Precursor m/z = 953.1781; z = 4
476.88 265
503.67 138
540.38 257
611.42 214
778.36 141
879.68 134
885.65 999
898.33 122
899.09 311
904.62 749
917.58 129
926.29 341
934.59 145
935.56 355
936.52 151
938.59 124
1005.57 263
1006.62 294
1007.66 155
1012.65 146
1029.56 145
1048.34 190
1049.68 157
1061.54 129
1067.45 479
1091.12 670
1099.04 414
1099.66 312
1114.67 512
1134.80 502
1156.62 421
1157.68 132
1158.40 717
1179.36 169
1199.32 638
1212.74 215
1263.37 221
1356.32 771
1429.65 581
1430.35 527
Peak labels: y4 540.38, y5 611.42, y8++ 476.88, y9 1099.66, y10 1156.62, b19++ 1049.68, b20++ 1099.04, b21++ 1134.80, b22++ 1199.32, b23++ 1263.37, b24+++ 885.65, b25++ 1356.32, b25+++ 904.62, b26++ 1429.65, b28+++ 1029.56, b29+++ 1067.45, b30+++ 1091.12, b32+++ 1158.40, b33+++ 1212.74, y8-H2O 934.59, y10 isotope 1157.68
Likeliest peptide: AAAAGEHEEWSLDYPHFADVAEQEGFPMIAAMYR - strong
Modified residues: none
Precursor error: -2.4 ppm
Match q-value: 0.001
Source protein: Rubrerythrin (rbr, A0A0P0FUT1)
Residues: 90-123
Organism: Bacteroides thetaiotaomicron
Observed mass: 3808.683 Da
Stretches of unproven order: A1-D19, P27-M28, A31-M32

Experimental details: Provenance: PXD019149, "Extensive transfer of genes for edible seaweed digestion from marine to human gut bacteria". This sample is of Bacteroides thetaiotaomicron origin. The sample: strain: 3731. Digestion protease: trypsin. Tandem mass spectra were obtained on LTQ Orbitrap Classic by means of CID fragmentation. The fragment scans are low resolution (about ±0.5 m/z).